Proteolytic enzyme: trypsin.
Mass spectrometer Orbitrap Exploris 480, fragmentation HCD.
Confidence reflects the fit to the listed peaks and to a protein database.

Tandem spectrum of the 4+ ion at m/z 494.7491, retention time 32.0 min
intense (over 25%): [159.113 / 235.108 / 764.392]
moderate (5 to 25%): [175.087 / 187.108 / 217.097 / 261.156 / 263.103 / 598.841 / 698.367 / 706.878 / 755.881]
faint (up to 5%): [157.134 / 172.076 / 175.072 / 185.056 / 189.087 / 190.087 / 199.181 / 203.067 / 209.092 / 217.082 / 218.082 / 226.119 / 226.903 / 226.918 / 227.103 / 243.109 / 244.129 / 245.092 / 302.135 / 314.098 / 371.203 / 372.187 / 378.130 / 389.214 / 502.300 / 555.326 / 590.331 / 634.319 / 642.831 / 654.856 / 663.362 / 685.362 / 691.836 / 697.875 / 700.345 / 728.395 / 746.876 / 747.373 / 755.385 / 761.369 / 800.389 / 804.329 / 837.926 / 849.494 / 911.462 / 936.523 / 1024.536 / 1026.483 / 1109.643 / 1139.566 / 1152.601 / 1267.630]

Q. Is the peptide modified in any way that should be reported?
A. Negative.

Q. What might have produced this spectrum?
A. SVDFDSESPRKPEIQNK [99%]

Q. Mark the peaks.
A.
ion	m/z
y2	261.16
y3	389.21
y4	502.30
y6	728.40
y9	1109.64
y9++	555.33
y10++	598.84
y11++	663.36
y12++	706.88
y13++	764.39
y14++	837.93
b2	187.11
b3	302.14
y2-NH3	244.13
y3-H2O	371.20
y3-NH3	372.19
y10-NH3++	590.33
y12-H2O++	697.88
y12-NH3++	698.37
y13-H2O++	755.39
y13-NH3++	755.88
a2	159.11
int DS-CO	175.07
int DS-H2O	185.06
int SE-CO	189.09
int DS	203.07
int PE-H2O	209.09
int SE	217.08
int PE	227.10
int DF-CO	235.11
int QN	243.11
int DF	263.10
int DFD	378.13

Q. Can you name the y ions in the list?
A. y2, y3, y4, y6, y9, y10, y11, y12, y13 and y14.

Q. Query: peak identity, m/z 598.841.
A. m/z: 598.841 | Ion: y10++ | Description: the last 10 residues (SPRKPEIQNK), charge 2+